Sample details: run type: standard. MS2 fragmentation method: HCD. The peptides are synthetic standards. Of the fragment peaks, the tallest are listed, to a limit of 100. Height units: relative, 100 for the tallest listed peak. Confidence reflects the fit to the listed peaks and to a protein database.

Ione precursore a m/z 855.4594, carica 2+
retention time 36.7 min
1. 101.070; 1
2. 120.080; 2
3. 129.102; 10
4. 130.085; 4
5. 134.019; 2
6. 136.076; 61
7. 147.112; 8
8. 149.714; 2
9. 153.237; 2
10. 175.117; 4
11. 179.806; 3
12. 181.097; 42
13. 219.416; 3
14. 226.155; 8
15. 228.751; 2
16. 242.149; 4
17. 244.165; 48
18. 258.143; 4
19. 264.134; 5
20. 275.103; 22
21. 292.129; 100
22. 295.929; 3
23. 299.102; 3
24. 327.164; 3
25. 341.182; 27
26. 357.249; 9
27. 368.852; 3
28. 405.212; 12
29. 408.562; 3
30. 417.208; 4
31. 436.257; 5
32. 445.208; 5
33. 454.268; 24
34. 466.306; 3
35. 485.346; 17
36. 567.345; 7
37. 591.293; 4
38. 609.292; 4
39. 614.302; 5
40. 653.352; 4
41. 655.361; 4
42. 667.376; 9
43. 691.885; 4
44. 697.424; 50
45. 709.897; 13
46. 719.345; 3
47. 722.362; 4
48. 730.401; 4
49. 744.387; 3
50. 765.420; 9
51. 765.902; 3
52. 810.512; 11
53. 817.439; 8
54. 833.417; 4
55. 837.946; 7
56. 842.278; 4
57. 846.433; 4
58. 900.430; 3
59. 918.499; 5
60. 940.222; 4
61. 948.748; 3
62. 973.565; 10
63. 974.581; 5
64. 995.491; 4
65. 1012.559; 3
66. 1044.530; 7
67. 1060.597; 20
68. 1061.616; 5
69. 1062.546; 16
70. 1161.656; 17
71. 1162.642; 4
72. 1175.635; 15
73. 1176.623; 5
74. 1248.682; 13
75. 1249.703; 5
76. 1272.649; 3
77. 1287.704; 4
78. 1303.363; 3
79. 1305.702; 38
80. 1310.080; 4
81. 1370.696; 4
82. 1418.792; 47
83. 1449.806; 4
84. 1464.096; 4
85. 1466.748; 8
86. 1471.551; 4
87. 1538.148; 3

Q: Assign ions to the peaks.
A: 147.112 = y(1), 244.165 = y(2), 357.249 = y(3), 485.346 = y(4), 697.424 = y(6), 810.512 = y(7), 973.565 = y(8), 1060.597 = y(9), 1161.656 = y(10), 1248.682 = y(11), 1305.702 = y(12), 653.352 = y(12)²⁺, 1418.792 = y(13), 709.897 = y(13)²⁺, 292.129 = b(2), 405.212 = b(3), 1466.748 = b(13), 129.102 = y(1)-H2O, 130.085 = y(1)-NH3, 226.155 = y(2)-H2O, 1287.704 = y(12)-H2O, 765.420 = y(14)-NH3²⁺, 275.103 = b(2)-NH3, 445.208 = b(4)-NH3, 995.491 = b(9)-H2O, 264.134 = a(2), 242.149 = internal QL, 258.143 = internal LGS, 341.182 = internal PDK, 454.268 = internal LPDK, 101.070 = imm(Q), 136.076 = imm(Y)

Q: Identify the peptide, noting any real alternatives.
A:
* YQLGSTSYLPDKLPK (prob. 99%)

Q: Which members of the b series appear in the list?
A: b2, b3 and b13.

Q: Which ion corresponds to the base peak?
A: The identity of the m/z 292.129 peak is b(2): the first 2 residues (YQ), charge 1+.